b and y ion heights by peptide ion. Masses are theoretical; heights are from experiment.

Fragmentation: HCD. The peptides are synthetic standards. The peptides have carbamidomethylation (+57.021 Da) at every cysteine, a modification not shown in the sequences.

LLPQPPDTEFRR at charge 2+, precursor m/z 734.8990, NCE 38
	[175.12,34.0] "y(1)"
	[227.18,8.0] "b(2)"
	[324.23,2.0] "b(3)"
	[412.21,5.0] "y(6)++"
	[460.73,14.0] "y(7)++"
	[478.29,6.0] "y(3)"
	[509.26,100.0] "y(8)++"
	[573.29,5.0] "y(9)++"
	[621.81,49.0] "y(10)++"
	[678.36,8.0] "y(11)++"
	[708.38,21.0] "y(5)"
	[920.46,14.0] "y(7)"
	[1017.51,32.0] "y(8)"
	[1242.62,7.0] "y(10)"

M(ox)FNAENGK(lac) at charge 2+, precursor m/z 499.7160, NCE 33
	[219.13,100.0] "y(1)"
	[276.16,98.0] "y(2)"
	[295.11,88.6] "b(2)"
	[390.20,8.4] "y(3)"
	[409.15,73.1] "b(3)"
	[480.19,67.7] "b(4)"
	[609.23,16.8] "b(5)"
	[723.28,6.1] "b(6)"
	[780.30,15.6] "b(7)"

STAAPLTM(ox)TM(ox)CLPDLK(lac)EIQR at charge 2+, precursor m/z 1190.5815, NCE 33
	[175.12,73.3] "y(1)"
	[260.12,30.7] "b(3)"
	[303.18,12.0] "y(2)"
	[331.16,13.4] "b(4)"
	[416.26,18.8] "y(3)"
	[428.21,11.5] "b(5)"
	[545.30,21.8] "y(4)"
	[745.42,17.2] "y(5)"
	[858.50,32.1] "y(6)"
	[1070.58,100.0] "y(8)"
	[1183.67,13.1] "y(9)"

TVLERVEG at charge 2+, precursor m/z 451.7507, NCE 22
	[201.12,38.0] "b(2)"
	[314.21,3.0] "b(3)"
	[351.69,7.0] "y(6)++"
	[401.23,1.0] "y(7)++"
	[414.23,4.0] "b(7)++"
	[443.25,2.0] "b(4)"
	[460.25,2.0] "y(4)"
	[589.29,13.0] "y(5)"
	[599.35,1.0] "b(5)"
	[698.42,3.0] "b(6)"
	[702.38,100.0] "y(6)"
	[801.45,2.0] "y(7)"

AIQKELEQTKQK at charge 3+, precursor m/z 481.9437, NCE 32
	[147.11,41.7] "y(1)"
	[185.13,63.9] "b(2)"
	[275.17,55.6] "y(2)"
	[313.19,11.1] "b(3)"
	[403.27,27.8] "y(3)"
	[437.75,8.3] "y(7)++"
	[502.27,16.7] "y(8)++"
	[504.31,61.1] "y(4)"
	[566.32,100.0] "y(9)++"
	[570.32,41.7] "b(5)"
	[630.35,86.1] "y(10)++"
	[632.37,61.1] "y(5)"
	[683.41,19.4] "b(6)"
	[686.89,19.4] "y(11)++"
	[761.42,61.1] "y(6)"
	[812.45,11.1] "b(7)"
	[874.50,58.3] "y(7)"
	[1003.54,86.1] "y(8)"

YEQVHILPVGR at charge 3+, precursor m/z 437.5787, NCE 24
	[175.12,2.0] "y(1)"
	[214.63,17.0] "y(4)++"
	[232.14,3.0] "y(2)"
	[271.18,3.0] "y(5)++"
	[293.11,17.0] "b(2)"
	[329.15,14.0] "b(5)++"
	[331.21,5.0] "y(3)"
	[385.70,14.0] "b(6)++"
	[396.25,23.0] "y(7)++"
	[421.17,4.0] "b(3)"
	[428.26,100.0] "y(4)"
	[442.24,2.0] "b(7)++"
	[445.78,11.0] "y(8)++"
	[509.81,23.0] "y(9)++"
	[520.24,2.0] "b(4)"
	[541.35,31.0] "y(5)"
	[574.33,61.0] "y(10)++"
	[654.43,17.0] "y(6)"
	[657.30,21.0] "b(5)"
	[770.38,14.0] "b(6)"
	[791.49,8.0] "y(7)"
	[883.47,3.0] "b(7)"
	[890.56,1.0] "y(8)"

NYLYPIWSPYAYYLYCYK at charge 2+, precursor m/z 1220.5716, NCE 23
	[278.11,28.3] "b(2)"
	[391.20,100.0] "b(3)"
	[470.21,6.5] "y(3)"
	[554.26,56.5] "b(4)"
	[633.27,8.7] "y(4)"
	[764.40,10.9] "b(6)"
	[909.42,4.3] "y(6)"
	[943.94,67.4] "y(14)++"
	[950.48,17.4] "b(7)"
	[1025.48,41.3] "y(15)++"
	[1037.51,10.9] "b(8)"
	[1072.48,4.3] "y(7)"
	[1082.02,4.3] "y(16)++"
	[1403.63,19.6] "y(10)"
	[1490.67,26.1] "y(11)"
	[1676.75,6.5] "y(12)"
	[1886.88,15.2] "y(14)"

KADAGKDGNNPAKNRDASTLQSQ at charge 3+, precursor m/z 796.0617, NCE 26
	[147.08,57.1] "y(1)"
	[234.11,85.7] "y(2)"
	[826.91,28.6] "b(16)++"
	[1013.01,71.4] "b(20)++"
	[1036.51,28.6] "y(20)++"
	[1077.04,100.0] "b(21)++"
	[1120.55,28.6] "b(22)++"
	[1129.54,14.3] "y(22)++"

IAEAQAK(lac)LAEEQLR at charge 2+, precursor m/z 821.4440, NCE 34
	[175.12,22.8] "y(1)"
	[185.13,39.1] "b(2)"
	[288.20,6.2] "y(2)"
	[314.17,27.2] "b(3)"
	[385.21,12.7] "b(4)"
	[416.26,11.6] "y(3)"
	[513.27,4.7] "b(5)"
	[529.80,1.5] "y(8)++"
	[545.30,21.4] "y(4)"
	[584.30,3.4] "b(6)"
	[674.35,26.9] "y(5)"
	[745.38,77.3] "y(6)"
	[784.42,4.3] "b(7)"
	[858.47,79.9] "y(7)"
	[897.50,1.6] "b(8)"
	[1058.58,78.5] "y(8)"
	[1129.62,100.0] "y(9)"
	[1257.68,43.2] "y(10)"
	[1328.72,26.5] "y(11)"
	[1457.76,13.6] "y(12)"
	[1528.80,5.9] "y(13)"

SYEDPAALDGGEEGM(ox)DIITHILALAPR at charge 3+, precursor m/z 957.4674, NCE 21
	[251.10,51.3] "b(2)"
	[272.17,5.1] "y(2)"
	[343.21,10.3] "y(3)"
	[380.15,23.1] "b(3)"
	[495.17,61.5] "b(4)"
	[527.33,5.1] "y(5)"
	[552.85,2.6] "y(10)++"
	[592.22,7.7] "b(5)"
	[609.39,5.1] "y(11)++"
	[640.41,7.7] "y(6)"
	[663.26,20.5] "b(6)"
	[734.30,51.3] "b(7)"
	[753.50,2.6] "y(7)"
	[768.93,10.3] "y(14)++"
	[833.45,10.3] "y(15)++"
	[847.38,46.1] "b(8)"
	[897.97,7.7] "y(16)++"
	[926.49,10.3] "y(17)++"
	[955.00,46.1] "y(18)++"
	[962.41,15.4] "b(9)"
	[1012.51,100.0] "y(19)++"
	[1019.43,2.6] "b(10)"
	[1069.05,59.0] "y(20)++"
	[1104.57,25.6] "y(21)++"
	[1140.09,12.8] "y(22)++"
	[1188.61,74.4] "y(23)++"
	[1246.13,25.6] "y(24)++"
	[1310.65,12.8] "y(25)++"

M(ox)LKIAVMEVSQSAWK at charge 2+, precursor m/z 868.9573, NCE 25
	[147.11,39.0] "y(1)"
	[261.13,53.0] "b(2)"
	[333.19,42.0] "y(2)"
	[389.22,40.0] "b(3)"
	[491.26,34.0] "y(4)"
	[502.31,77.0] "b(4)"
	[573.34,30.0] "b(5)"
	[619.32,20.0] "y(5)"
	[672.41,21.0] "b(6)"
	[706.35,33.0] "y(6)"
	[738.90,66.0] "y(13)++"
	[805.42,29.0] "y(7)"
	[934.46,31.0] "y(8)"
	[1031.56,19.0] "b(9)"
	[1065.50,75.0] "y(9)"
	[1164.57,68.0] "y(10)"
	[1235.61,100.0] "y(11)"
	[1348.69,85.0] "y(12)"
	[1476.79,24.0] "y(13)"

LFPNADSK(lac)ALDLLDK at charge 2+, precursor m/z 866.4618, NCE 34
	[147.11,63.3] "y(1)"
	[261.16,31.5] "b(2)"
	[262.14,91.6] "y(2)"
	[375.22,50.3] "y(3)"
	[488.31,72.7] "y(4)"
	[603.33,60.9] "y(5)"
	[716.42,61.8] "y(6)"
	[736.39,64.2] "y(13)++"
	[787.46,100.0] "y(7)"
	[809.92,5.7] "y(14)++"
	[987.57,29.9] "y(8)"
	[1074.60,84.4] "y(9)"
	[1189.63,74.3] "y(10)"
	[1260.67,86.8] "y(11)"
	[1357.70,8.8] "b(12)"
	[1374.71,60.5] "y(12)"
	[1471.76,58.1] "y(13)"